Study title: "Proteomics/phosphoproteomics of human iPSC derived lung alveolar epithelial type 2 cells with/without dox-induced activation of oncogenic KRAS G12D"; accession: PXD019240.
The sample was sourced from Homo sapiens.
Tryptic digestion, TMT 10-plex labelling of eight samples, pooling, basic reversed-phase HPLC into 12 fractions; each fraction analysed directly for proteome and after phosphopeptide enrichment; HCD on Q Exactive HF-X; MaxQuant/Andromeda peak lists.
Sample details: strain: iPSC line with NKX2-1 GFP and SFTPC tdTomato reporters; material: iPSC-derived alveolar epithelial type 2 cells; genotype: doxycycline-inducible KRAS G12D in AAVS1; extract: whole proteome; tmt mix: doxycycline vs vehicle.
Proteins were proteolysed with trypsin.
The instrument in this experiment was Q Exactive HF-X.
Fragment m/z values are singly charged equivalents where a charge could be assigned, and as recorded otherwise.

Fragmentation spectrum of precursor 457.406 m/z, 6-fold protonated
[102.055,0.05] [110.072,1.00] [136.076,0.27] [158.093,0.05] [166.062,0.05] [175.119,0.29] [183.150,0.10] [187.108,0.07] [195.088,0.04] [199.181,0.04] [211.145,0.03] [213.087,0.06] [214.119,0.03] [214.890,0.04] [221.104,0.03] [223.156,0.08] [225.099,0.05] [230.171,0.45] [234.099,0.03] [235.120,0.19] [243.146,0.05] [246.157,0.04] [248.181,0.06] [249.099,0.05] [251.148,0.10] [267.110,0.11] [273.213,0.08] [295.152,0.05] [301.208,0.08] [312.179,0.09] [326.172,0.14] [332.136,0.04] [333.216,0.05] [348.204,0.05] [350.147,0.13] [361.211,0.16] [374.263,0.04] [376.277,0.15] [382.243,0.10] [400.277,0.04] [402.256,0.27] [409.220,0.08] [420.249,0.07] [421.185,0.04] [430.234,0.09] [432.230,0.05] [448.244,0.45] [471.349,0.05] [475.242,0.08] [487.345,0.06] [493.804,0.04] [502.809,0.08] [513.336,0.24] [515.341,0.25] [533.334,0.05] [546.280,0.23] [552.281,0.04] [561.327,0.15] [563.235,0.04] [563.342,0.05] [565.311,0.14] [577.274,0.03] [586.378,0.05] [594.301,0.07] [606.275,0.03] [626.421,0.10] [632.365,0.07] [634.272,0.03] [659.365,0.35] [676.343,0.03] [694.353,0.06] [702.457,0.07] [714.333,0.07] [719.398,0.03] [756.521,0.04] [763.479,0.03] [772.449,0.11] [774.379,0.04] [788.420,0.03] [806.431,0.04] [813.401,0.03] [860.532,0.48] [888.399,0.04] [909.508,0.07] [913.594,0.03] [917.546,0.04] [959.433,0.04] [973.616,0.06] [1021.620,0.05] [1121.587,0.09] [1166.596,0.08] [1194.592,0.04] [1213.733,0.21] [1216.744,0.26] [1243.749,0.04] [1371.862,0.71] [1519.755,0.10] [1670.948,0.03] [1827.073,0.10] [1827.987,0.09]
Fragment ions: 175.119 = y1 +R; 312.179 = y2 +H; 475.242 = y3 +Y; 546.280 = y4 +A; 659.365 = y5 +I; 772.449 = y6 +I; 909.508 = y7 +H; 1121.587 = y9 +PD; 361.211 = b1 +[TMT6plex]-M; 448.244 = b2 +S; 561.327 = b3 +I; 632.365 = b4 +A; 719.398 = b5 +S; 806.431 = b6 +S; 1194.592 = b10; 1519.755 = b13 +PLD; 694.353 = b18(3+); 158.093 = y1-NH3; 295.152 = y2-NH3; 430.234 = b2-H2O; 788.420 = b6-H2O; 333.216 = a1; 420.249 = a2; 533.334 = a3; 1166.596 = a10; 326.172 = PLD internal; 348.204 = HPL internal; 350.147 = PDH internal; 110.072 = imm(H); 136.076 = imm(Y); 230.171 = cleaved tag
Putative peptide: [TMT6plex]-MSIASSHGGHPLDVPDHIIAYHR
Assignment confidence: near certain, 99%
PTMs: a TMT 6/10/11-plex tag on the N-terminus
Explained intensity: 45%
Bonds covered: 16 of 22
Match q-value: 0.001
Protein's organism: Homo sapiens